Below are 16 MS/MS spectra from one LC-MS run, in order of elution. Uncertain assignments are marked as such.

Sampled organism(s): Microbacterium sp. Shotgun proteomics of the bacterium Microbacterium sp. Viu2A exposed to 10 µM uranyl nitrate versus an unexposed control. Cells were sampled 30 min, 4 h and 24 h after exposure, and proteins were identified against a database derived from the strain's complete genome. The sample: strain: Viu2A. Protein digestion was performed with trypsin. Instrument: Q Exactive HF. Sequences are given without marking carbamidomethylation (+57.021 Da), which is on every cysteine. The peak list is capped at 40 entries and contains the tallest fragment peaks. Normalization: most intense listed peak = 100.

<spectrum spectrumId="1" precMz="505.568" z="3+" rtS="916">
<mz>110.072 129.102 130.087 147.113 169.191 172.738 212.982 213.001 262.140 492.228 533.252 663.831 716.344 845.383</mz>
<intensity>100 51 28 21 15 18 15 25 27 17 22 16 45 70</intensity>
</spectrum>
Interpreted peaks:
m/z 147.113: y1 +K
m/z 262.140: y2 +D
m/z 533.252: y5 +AAE
m/z 716.344: b6
m/z 845.383: b7 +E
m/z 129.102: y1-H2O
m/z 130.087: y1-NH3
m/z 110.072: imm(H)
Peptide: MVREAEEHAAEDK, probability 0.90

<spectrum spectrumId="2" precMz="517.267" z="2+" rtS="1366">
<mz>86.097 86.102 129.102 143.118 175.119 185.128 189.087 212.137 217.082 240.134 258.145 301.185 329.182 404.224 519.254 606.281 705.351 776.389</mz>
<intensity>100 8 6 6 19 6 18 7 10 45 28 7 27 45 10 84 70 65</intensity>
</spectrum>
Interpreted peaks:
m/z 175.119: y1 +R
m/z 404.224: y4 +GAT
m/z 519.254: y5 +D
m/z 606.281: y6 +S
m/z 705.351: y7 +V
m/z 776.389: y8 +A
m/z 258.145: b3 +GSI
m/z 329.182: b4 +A
m/z 240.134: b3-H2O
m/z 301.185: a4
m/z 185.128: internal IA
m/z 86.097: imm(L/I)
Peptide: GSIAVSDGATR, probability 0.99

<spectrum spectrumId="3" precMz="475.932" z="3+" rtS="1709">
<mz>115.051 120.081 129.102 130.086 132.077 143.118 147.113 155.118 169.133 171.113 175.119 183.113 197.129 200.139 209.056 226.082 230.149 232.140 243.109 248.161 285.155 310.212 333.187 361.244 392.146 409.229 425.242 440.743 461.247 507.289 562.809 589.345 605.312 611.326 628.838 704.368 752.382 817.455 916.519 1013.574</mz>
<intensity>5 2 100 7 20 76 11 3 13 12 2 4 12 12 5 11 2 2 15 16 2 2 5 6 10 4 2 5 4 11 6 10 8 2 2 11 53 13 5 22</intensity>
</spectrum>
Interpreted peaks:
m/z 175.119: y1 +R
m/z 232.140: y2 +G
m/z 333.187: y3 +T
m/z 461.247: y4 +Q
m/z 589.345: y5 +K
m/z 704.368: y6 +D
m/z 817.455: y7 +L
m/z 409.229: y7 2+
m/z 916.519: y8 +V
m/z 1013.574: y9 +P
m/z 507.289: y9 2+
m/z 171.113: b2 +GI
m/z 285.155: b3 +N
m/z 562.809: y10-NH3 2+
m/z 143.118: a2
m/z 310.212: internal PVL
m/z 425.242: internal PVLD
Peptide: GINQPVLDKQTGR, probability 0.99

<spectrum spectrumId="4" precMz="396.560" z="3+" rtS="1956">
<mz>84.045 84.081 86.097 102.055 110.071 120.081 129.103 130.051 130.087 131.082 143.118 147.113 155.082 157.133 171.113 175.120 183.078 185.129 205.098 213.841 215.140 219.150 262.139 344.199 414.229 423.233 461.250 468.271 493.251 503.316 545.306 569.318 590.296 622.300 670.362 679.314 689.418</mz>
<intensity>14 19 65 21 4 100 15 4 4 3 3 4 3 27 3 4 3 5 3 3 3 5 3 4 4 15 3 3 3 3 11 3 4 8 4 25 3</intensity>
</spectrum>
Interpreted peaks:
m/z 147.113: y1 +K
m/z 262.139: y2 +D
m/z 503.316: y4 +LK
m/z 689.418: y6 +SV
m/z 185.129: b2 +AL
m/z 129.103: y1-H2O
m/z 130.087: y1-NH3
m/z 157.133: a2
m/z 84.045: imm(E-H2O)
m/z 84.081: imm(K-NH3)
m/z 86.097: imm(L/I)
m/z 102.055: imm(E)
Peptide: ALEANSVLKDK, probability 0.85; or anything else, probability 0.15

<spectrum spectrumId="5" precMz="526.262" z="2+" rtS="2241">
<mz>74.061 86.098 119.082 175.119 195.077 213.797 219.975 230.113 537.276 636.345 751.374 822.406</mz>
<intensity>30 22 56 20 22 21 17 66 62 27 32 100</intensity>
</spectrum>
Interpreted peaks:
m/z 175.119: y1 +R
m/z 537.276: y5
m/z 636.345: y6 +V
m/z 751.374: y7 +D
m/z 822.406: y8 +A
m/z 230.113: b2 +TQ
m/z 74.061: a1
Peptide: TQADVFGSAR, probability 0.99

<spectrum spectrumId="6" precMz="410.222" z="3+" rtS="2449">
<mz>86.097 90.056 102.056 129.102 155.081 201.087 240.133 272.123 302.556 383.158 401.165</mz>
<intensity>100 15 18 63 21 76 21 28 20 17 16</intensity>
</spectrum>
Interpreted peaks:
m/z 90.056: y1 +A
m/z 201.087: b2 +AE
m/z 272.123: b3 +A
m/z 401.165: b4 +E
m/z 383.158: b4-H2O
m/z 86.097: imm(L/I)
m/z 102.056: imm(E)
Peptide: AEAEAIAAQKVGA, probability 0.90

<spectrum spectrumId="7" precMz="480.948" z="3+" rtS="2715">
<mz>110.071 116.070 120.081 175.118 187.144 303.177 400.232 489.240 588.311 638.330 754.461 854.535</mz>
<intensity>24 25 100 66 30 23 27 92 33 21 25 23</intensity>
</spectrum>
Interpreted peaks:
m/z 175.118: y1 +R
m/z 303.177: y3 +GA
m/z 489.240: y5 +GE
m/z 588.311: y6 +V
m/z 754.461: b8
m/z 187.144: a2
Peptide: TIGRGGIVVVGEGAR, probability 0.90

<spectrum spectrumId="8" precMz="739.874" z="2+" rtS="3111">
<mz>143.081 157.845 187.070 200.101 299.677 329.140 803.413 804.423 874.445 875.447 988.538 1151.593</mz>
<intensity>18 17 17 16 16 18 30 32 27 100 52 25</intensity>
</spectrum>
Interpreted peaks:
m/z 803.413: y7
m/z 874.445: y8 +A
m/z 143.081: b2 +AA
m/z 200.101: b3 +G
m/z 329.140: b4 +E
Peptide: AAGEYLAGHTSFVR, probability 0.90

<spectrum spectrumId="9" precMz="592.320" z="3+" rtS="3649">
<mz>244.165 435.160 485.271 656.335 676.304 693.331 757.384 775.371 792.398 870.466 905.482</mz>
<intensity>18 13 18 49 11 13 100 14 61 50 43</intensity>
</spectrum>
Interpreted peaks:
m/z 244.165: y2 +PK
m/z 485.271: y5 +GPS
m/z 656.335: y7 +GN
m/z 757.384: y8 +T
m/z 870.466: y9 +L
m/z 693.331: b7
m/z 792.398: b8 +V
m/z 905.482: b9 +L
m/z 435.160: b4-NH3
m/z 676.304: b7-NH3
m/z 775.371: b8-NH3
Peptide: QDAHIGAVLLTGNGPSPK, probability 0.90

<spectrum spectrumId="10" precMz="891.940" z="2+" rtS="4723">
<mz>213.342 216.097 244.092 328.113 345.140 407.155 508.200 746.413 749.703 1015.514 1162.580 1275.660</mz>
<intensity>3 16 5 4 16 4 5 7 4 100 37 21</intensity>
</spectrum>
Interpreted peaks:
m/z 746.413: y7
m/z 1015.514: y10 +PGD
m/z 1162.580: y11 +F
m/z 1275.660: y12 +L
m/z 216.097: b2 +TN
m/z 345.140: b3 +E
m/z 508.200: b4 +Y
m/z 328.113: b3-NH3
m/z 244.092: internal NE
m/z 407.155: internal NEY
Peptide: TNEYLFPGDVAAQTTR, probability 0.90

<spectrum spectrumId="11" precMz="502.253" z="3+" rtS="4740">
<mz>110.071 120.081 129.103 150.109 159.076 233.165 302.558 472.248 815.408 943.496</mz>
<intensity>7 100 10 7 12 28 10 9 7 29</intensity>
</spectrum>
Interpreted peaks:
m/z 943.496: y7
m/z 472.248: y7 2+
m/z 129.103: y1-H2O
m/z 233.165: a2
m/z 120.081: imm(F)
Peptide: FLGEDPWERLDK, probability 0.60; or anything else, probability 0.40

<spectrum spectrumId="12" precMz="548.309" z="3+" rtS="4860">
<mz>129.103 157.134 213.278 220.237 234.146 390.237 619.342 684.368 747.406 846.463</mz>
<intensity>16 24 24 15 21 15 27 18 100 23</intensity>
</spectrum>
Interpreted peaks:
m/z 234.146: y2 +SK
m/z 390.237: y4 +GV
m/z 619.342: y7 +AAS
m/z 747.406: y9 +GA
m/z 846.463: y10 +V
m/z 684.368: b8
m/z 129.103: y1-H2O
Peptide: LQGAGVSAIVGAAASGVSK, probability 0.90

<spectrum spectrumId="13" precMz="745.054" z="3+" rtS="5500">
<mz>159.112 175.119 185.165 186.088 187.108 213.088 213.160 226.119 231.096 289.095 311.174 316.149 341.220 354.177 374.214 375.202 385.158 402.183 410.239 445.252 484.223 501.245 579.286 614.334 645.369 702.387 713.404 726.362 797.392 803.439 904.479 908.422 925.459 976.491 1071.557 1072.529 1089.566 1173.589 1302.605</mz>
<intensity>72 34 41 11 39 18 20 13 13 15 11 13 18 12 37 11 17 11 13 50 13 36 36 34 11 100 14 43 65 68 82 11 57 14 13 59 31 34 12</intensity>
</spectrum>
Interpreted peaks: none
Peptide: not identified
Part of the spectrum fits: VIQCIVFDPAGQTTGSLAGAAR, 3+, precursor 744.72. Ions: y1 175.119, b2 213.160, b3 341.220, y4 374.214, y5 445.252, b4 501.245, b5 614.334, y7 645.369, y8 702.387, b6 713.404, y9 803.439, y10 904.479, y12 1089.566

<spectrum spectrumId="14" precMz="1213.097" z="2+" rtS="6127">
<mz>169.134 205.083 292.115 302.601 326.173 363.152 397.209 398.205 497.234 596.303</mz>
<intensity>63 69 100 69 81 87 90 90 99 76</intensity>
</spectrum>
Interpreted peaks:
m/z 205.083: y2 +GE
m/z 292.115: y3 +S
m/z 363.152: y4 +A
m/z 497.234: b6
m/z 596.303: b7 +V
m/z 326.173: internal PDL
m/z 397.209: internal PDLA
Peptide: DGGPVAVGVNTGGGAISGTPDLAVASGE, probability 0.60; or anything else, probability 0.40

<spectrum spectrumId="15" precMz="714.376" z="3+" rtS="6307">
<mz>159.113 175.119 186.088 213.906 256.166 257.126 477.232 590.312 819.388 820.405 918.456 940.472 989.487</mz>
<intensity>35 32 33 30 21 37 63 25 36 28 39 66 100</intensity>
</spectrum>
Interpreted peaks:
m/z 477.232: y4
m/z 590.312: y5 +L
m/z 819.388: y7 +ND
m/z 918.456: y8 +V
m/z 989.487: y9 +A
m/z 256.166: b3 +AAL
m/z 940.472: b10
m/z 186.088: internal QG
m/z 257.126: internal AQG
Peptide: AALAQGADLEIVAVNDLTDNK, probability 0.90

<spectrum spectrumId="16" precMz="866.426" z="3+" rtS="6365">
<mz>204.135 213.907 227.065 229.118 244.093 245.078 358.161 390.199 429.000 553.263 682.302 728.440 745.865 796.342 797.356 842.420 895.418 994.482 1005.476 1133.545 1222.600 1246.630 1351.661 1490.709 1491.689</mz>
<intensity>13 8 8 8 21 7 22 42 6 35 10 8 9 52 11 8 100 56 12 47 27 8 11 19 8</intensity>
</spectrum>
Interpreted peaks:
m/z 204.135: y2 +GK
m/z 390.199: y4 +GE
m/z 553.263: y5 +Y
m/z 682.302: y6 +E
m/z 796.342: y7 +N
m/z 895.418: y8 +V
m/z 994.482: y9 +V
m/z 1222.600: y11 +DL
m/z 1351.661: y12 +E
m/z 842.420: b7
m/z 1005.476: b8 +Y
m/z 1133.545: b10 +GA
m/z 1246.630: b11 +L
m/z 1490.709: b13 +ED
m/z 745.865: b13 2+
m/z 227.065: internal DE-H2O
m/z 229.118: internal LD
m/z 244.093: internal NE
m/z 245.078: internal DE
m/z 358.161: internal LED
Peptide: IKLDDEQYGALEDLVVNEYGEGK, probability 0.99